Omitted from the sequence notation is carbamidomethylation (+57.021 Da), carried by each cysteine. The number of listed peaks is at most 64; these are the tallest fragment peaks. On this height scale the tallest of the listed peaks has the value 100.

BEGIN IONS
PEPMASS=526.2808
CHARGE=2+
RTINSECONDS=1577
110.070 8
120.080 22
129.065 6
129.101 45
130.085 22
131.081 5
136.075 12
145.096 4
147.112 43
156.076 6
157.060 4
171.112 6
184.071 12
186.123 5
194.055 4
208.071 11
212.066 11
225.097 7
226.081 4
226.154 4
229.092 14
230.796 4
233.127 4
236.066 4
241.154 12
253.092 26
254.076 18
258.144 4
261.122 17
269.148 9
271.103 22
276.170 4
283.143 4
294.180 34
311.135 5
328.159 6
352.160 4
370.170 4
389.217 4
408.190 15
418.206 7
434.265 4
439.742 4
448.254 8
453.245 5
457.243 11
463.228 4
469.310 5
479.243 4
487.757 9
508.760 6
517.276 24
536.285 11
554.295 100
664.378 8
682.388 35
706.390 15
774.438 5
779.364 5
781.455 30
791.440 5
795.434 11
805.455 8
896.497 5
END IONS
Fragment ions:
120.080  imm F
129.065  a1
129.101  y1-H2O
130.085  y1-NH3
136.075  imm Y
147.112  y1
157.060  b1
226.154  int. KP
233.127  int. PY-CO
253.092  b2-H2O
254.076  b2-NH3
261.122  int. PY
271.103  b2
276.170  y2-H2O
283.143  int. YF-CO
294.180  y2
311.135  int. YF
352.160  b3-H2O
370.170  b3
389.217  int. KPY
408.190  int. PYF
439.742  y7-NH3++
448.254  y7++
457.243  y3
517.276  precursor-H2O++
536.285  y4-H2O
554.295  y4
682.388  y5
781.455  y6
Top candidate: [+42.0106]-NNVKPYFK (90%)
PTMs: acetylation on the N-terminus
Formula: C50H74N12O13
Matched intensity: 69%
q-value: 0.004
Protein: Peptidase family M28 (Fjoh_0454, A5FMS1)
Position in protein: 81-88
Species: Flavobacterium johnsoniae
Measured neutral mass: 1050.547 Da
Residues the ladder does not order: none

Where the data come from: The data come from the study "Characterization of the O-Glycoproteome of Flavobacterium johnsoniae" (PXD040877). The sample was prepared from Flavobacterium johnsoniae UW101. Recorded for this sample: strain: UW101; extract: SDS-PAGE gel bands, trypsin digest. The enzyme used for digestion was trypsin. The spectra were recorded on Orbitrap Fusion Lumos.